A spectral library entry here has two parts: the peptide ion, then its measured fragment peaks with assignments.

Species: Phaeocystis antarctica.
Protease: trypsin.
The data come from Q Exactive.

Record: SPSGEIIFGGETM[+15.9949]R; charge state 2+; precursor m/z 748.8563
(110.071,17); (116.071,5); (120.081,67) imm F; (129.102,30); (130.086,10); (136.076,16);
(140.070,5); (145.061,11) internal SG; (147.113,12); (157.097,80) a2; (159.091,5); (169.097,6);
(175.119,34) y1; (185.092,76) b2; (185.127,11); (217.081,13); (224.102,13) internal PSG-H2O; (232.140,14);
(235.107,5); (236.102,11); (242.113,5) internal PSG; (244.166,21); (254.113,23) b3-H2O; (263.103,6);
(272.124,25) b3; (274.103,31) internal SGE; (284.123,6); (300.155,13) internal GEI; (311.134,14) b4-H2O; (329.144,16) b4;
(340.159,10); (353.145,6); (359.202,6) y3-CH4SO; (369.176,9); (371.156,44) internal PSGE; (381.178,18);
(387.186,13) internal SGEI; (423.152,8); (430.192,19) a5; (440.175,30) b5-H2O; (458.188,85) b5; (484.239,20) internal PSGEI;
(543.279,34) a6; (545.264,12) y5-CH4SO; (553.257,26) b6-H2O; (571.272,45) b6; (602.287,60) y6-CH4SO; (624.338,9);
(660.441,6); (666.285,56) y6; (684.380,6); (813.352,72) y7; (862.440,100) y8-CH4SO; (924.521,16);
(926.440,59) y8; (975.526,54) y9-CH4SO; (1039.519,25) y9; (1043.421,8); (1104.554,17); (1161.585,21) y11-CH4SO;
(1225.590,20) y11; (1248.626,31) y12-CH4SO; (1249.608,12); (1312.592,16)
Confidence: 99%

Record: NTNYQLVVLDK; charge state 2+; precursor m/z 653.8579
(101.071,34) imm Q; (102.055,28); (110.072,64); (115.087,24); (120.081,60); (124.087,17);
(129.066,13); (129.102,81) y1-H2O; (130.086,45) y1-NH3; (136.076,72) imm Y; (141.102,20); (143.082,27);
(143.118,19); (147.113,54) y1; (155.082,15); (159.091,17); (169.097,17); (171.076,19);
(171.113,13); (173.128,28); (175.119,39); (183.112,14); (185.092,17); (185.128,16);
(185.165,22); (187.107,17); (187.144,90); (188.102,22) a2; (197.128,25); (199.071,31) b2-NH3;
(199.180,20); (200.102,14); (201.123,33); (210.025,17); (213.087,26); (213.160,13);
(215.139,33); (216.098,43) b2; (228.134,22); (229.119,14); (243.134,16); (258.109,17);
(262.139,15) y2; (263.070,53); (284.124,32); (284.160,14); (291.166,15); (294.146,16);
(312.156,23); (375.223,19) y3; (376.154,35); (383.193,27); (392.111,18); (397.730,18);
(474.292,14) y4; (532.349,15); (573.151,31); (656.372,56); (677.382,29); (677.881,100);
(686.235,14); (755.433,14); (794.450,41); (931.405,40)
Confidence: 99%

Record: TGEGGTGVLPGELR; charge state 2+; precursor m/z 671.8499
(101.071,45); (102.055,40) imm E; (110.071,14); (120.081,39); (129.102,71); (130.086,22);
(131.081,19) a2; (131.117,19); (133.043,24); (136.076,30); (141.065,11) b2-H2O; (143.118,31);
(145.097,40); (147.113,36); (157.097,15); (157.133,11); (159.076,50) b2; (169.097,18);
(171.076,14); (171.112,12); (172.071,43); (173.092,90); (173.128,51); (175.119,55) y1;
(183.149,40); (185.092,14); (185.128,12); (187.071,26); (189.087,25); (201.123,26);
(211.144,25); (217.082,37); (240.133,11); (242.149,43); (244.093,12) internal GEG; (244.165,38);
(271.140,12); (286.176,32); (288.119,11) b3; (288.202,31) y2; (303.202,13); (305.181,11);
(337.149,14); (354.175,27); (397.208,14) internal LPGE; (404.249,15); (520.276,15); (533.285,14);
(571.319,100) y5; (625.322,16); (684.404,58) y6; (719.353,23); (724.330,22); (828.429,36);
(840.496,39) y8; (871.402,50); (929.493,99); (941.524,17); (970.471,13); (993.457,12);
(998.567,22) y10; (1055.587,28) y11; (1056.576,13); (1071.512,17)
Confidence: 99%

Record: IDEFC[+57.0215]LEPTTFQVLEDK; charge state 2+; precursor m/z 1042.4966
(147.112,6) y1; (157.133,3); (165.102,5); (169.097,4); (169.133,4); (171.113,3);
(175.119,11); (183.149,4); (201.123,6) a2; (227.103,4) internal EP; (228.133,4) internal QV; (229.118,27) b2;
(232.140,3); (234.145,3); (243.132,4) internal LE; (245.076,16) internal DE; (246.126,17) internal C[+57.0215]L-CO; (262.139,12) y2;
(268.161,3); (274.121,13) internal C[+57.0215]L; (276.134,5) internal FQ; (277.118,5) internal EF; (286.139,11); (308.105,11) internal FC[+57.0215];
(330.181,3); (341.216,3) internal QVL; (358.161,26) b3; (373.172,4) y3-H2O; (391.181,4) y3; (392.144,15) internal DEF;
(403.165,14) internal C[+57.0215]LE; (419.138,5); (421.188,7) internal FC[+57.0215]L; (459.221,6); (461.164,3); (464.255,3);
(477.234,4) a4; (504.265,16) y4; (505.225,10) b4; (540.246,4); (550.237,4); (552.173,5) internal DEFC[+57.0215];
(575.280,16) internal PTTFQ; (603.331,15) y5; (656.340,5); (663.309,5); (665.260,5) b5; (674.350,12) internal PTTFQV;
(675.343,4); (693.401,11); (731.388,6) y6; (878.462,6) y7; (916.482,5); (979.516,5) y8;
(1031.504,11); (1159.607,11) y10-H2O; (1177.609,100) y10; (1288.644,6) y11-H2O; (1306.660,25) y11; (1314.600,11);
(1419.729,18) y12; (1543.856,5); (1579.756,10) y13; (1580.773,12)
Confidence: 99%

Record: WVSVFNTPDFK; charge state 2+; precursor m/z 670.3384
(101.071,15); (102.055,12); (110.071,17); (120.081,48) imm F; (127.086,5); (129.102,43) y1-H2O;
(130.065,38); (130.085,10) y1-NH3; (132.081,17); (136.076,31); (141.103,4); (144.081,3);
(147.113,23) y1; (155.082,5); (157.134,5); (158.092,4); (159.091,79) imm W; (159.112,7) internal VS-CO;
(169.097,4) internal VS-H2O; (169.133,4); (170.060,27); (171.112,4); (173.128,6); (175.118,16);
(183.113,6); (183.149,7); (184.111,4); (185.128,6); (185.164,14); (186.127,21);
(187.087,15); (187.107,5) internal VS; (187.144,6); (196.112,4); (198.088,4) internal NT-H2O; (199.180,6);
(200.140,4); (201.123,12); (213.086,5) internal PD; (213.138,14); (213.158,5); (215.138,6);
(216.097,4) internal NT; (226.120,5); (241.134,62); (258.160,100) a2; (268.167,4); (269.129,4);
(286.153,15) b2; (294.181,36) y2; (310.153,4); (338.147,6); (355.172,6) b3-H2O; (506.260,42) y4;
(531.256,4); (589.298,5) y5-H2O; (607.309,7) y5; (721.345,5) y6; (751.403,4); (868.413,12) y7;
(1054.526,35) y9; (1055.510,19)
Confidence: 99%